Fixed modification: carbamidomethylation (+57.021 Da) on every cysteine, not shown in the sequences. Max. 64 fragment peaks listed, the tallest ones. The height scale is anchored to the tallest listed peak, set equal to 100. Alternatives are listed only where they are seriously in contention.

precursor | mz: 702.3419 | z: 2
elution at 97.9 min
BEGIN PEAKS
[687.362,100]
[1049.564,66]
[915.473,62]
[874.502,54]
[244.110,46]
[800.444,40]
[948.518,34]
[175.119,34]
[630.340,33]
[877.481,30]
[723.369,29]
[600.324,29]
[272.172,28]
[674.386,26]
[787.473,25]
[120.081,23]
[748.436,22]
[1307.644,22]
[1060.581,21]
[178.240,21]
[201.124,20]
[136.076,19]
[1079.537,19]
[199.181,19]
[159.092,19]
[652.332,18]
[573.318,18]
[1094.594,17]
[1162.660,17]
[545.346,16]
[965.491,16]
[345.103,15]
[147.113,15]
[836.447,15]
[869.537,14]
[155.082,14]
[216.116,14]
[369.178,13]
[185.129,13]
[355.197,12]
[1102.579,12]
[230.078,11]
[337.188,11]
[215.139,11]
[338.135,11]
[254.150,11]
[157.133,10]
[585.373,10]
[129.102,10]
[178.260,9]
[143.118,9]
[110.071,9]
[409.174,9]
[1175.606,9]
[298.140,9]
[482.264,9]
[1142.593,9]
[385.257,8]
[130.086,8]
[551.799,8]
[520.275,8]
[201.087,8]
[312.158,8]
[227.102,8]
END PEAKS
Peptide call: NNDWSIEAIVSR
Assignment confidence: 0.90
PTMs: none | Monoisotopic mass: 1402.6841 Da | Error: -10.6 ppm | Explained intensity: 16% | Backbone bonds with an ion: 7 of 11 | Taxon: Moorella thermoacetica | Observed mass: 1402.669 Da | Order not fixed by the main ion series: A8-S11
Labelled peaks:
874.50: y8
175.12: y1
674.39: y6
787.47: y7
1060.58: y9
159.09: W immonium
545.35: y5
1175.61: y10

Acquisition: Sampled organism(s): Moorella thermoacetica ATCC 39073. Sample details: strain: ATCC 39073. The digestion used trypsin. For these measurements the instrument was Orbitrap Fusion Lumos and fragmentation was done by HCD.